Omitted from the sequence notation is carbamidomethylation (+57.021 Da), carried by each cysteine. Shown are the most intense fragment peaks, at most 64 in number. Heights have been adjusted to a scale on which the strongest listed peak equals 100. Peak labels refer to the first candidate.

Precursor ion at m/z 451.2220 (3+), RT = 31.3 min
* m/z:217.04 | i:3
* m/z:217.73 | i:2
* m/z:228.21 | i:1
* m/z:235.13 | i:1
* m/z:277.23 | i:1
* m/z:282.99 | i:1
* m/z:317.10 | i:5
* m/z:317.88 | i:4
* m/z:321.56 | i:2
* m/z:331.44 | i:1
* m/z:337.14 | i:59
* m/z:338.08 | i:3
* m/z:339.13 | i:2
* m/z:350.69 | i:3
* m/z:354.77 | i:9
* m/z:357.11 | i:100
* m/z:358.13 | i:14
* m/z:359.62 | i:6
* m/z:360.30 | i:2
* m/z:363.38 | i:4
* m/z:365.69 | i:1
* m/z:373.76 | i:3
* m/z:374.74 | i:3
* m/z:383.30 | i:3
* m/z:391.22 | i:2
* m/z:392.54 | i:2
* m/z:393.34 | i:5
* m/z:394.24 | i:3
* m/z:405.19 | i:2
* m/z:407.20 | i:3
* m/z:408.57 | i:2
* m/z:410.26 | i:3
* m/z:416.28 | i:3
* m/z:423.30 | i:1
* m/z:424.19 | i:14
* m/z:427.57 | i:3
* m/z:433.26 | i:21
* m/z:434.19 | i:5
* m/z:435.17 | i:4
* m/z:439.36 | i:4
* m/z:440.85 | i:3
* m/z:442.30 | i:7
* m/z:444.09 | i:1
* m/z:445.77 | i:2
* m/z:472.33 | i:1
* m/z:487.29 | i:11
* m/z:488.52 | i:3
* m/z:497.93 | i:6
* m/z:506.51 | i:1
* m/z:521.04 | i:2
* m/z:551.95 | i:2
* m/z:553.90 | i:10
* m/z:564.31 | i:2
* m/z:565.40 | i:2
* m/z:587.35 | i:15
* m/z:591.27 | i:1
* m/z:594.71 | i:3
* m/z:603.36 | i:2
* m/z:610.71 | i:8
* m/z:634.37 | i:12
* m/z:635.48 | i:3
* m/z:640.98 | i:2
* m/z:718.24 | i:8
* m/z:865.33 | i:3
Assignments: 359.62: b6++, 383.30: y6++, 424.19: b7-H2O++, 433.26: b7++, 440.85: y7++, 487.29: y4, 497.93: b8++, 553.90: y9-H2O++, 587.35: b5, 634.37: y5, 635.48: y5 isotope, 718.24: b6, 865.33: b7
Peptide: RAPFDMFEPNK
P(correct): 0.99
Elemental formula: C61H90N16O17S | Mass error: +3.8 ppm | Bonds covered: 5 of 10 | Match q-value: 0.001 | From protein: Heat shock protein 83 (HSP83, P12861) | Precursor neutral mass: 1350.644 Da | Residues the ladder does not order: R1-F4, P9-K11

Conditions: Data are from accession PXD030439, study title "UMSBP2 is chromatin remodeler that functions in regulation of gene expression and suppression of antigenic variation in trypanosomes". Derived from Trypanosoma brucei. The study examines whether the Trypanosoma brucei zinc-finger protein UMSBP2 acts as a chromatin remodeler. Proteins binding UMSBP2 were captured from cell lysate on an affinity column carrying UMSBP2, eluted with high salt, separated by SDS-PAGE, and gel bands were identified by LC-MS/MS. Sample details: material: cell lysate; treatment: affinity pull-down with TbUMSBP2 bait; extract: high-salt eluate, SDS-PAGE gel band, tryptic digest. The digest was prepared with trypsin. Fragmentation: CID; instrument: LTQ Orbitrap. Fragment masses are of low resolution, good to about 0.5 m/z.